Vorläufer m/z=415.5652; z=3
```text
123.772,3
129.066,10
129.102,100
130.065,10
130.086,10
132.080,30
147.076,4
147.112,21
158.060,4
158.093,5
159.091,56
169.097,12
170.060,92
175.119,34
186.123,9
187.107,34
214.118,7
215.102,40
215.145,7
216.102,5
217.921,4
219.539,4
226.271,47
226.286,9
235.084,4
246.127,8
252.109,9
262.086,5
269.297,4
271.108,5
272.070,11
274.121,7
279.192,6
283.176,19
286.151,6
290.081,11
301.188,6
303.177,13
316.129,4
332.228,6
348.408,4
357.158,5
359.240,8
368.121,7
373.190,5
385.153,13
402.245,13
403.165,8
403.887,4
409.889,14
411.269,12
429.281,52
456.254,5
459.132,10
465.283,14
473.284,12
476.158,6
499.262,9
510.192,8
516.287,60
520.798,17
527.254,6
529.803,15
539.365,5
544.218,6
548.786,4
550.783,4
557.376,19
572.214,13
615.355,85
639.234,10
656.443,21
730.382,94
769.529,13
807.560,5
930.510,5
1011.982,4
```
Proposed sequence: WEC[Carbamidomethyl]LVKPGKK (99%)
PTMs: carbamidomethylation on C3; Theoretical neutral mass: 1243.6747 Da; Mass error: -0.8 ppm; Explained intensity: 34%; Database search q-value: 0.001; From protein: 60S acidic ribosomal protein P0 (CHLRE_12g520500v5, A8J5Z0); Protein's organism: Chlamydomonas reinhardtii; Precursor neutral mass: 1243.674 Da
Peak assignments:
y1-18	129.102
imm. W	159.091
y4	429.281
y6	656.443
y1	147.112
internal-KPG	283.176
y5	557.376
y9-18^2	520.798
y9^2	529.803
y8^2	465.283
prec-17^3	409.889
y7	769.529
internal-EC[Carbamidomethyl]L-18	385.153
y4-18	411.269
y1-17	130.086
internal-EC[Carbamidomethyl]L	403.165
y4^2	215.145
y5^2	279.192
b3	476.158
y3	332.228
internal-C[Carbamidomethyl]LV	373.190
b2	316.129

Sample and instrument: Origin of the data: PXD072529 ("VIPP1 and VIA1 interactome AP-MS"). Organisms in this study: Synechocystis sp. PCC 6803 and Chlamydomonas reinhardtii. Recorded for this sample: extract: co-immunoprecipitation eluate, in-gel trypsin digest. Cleavage enzyme: trypsin. Fragmentation by HCD.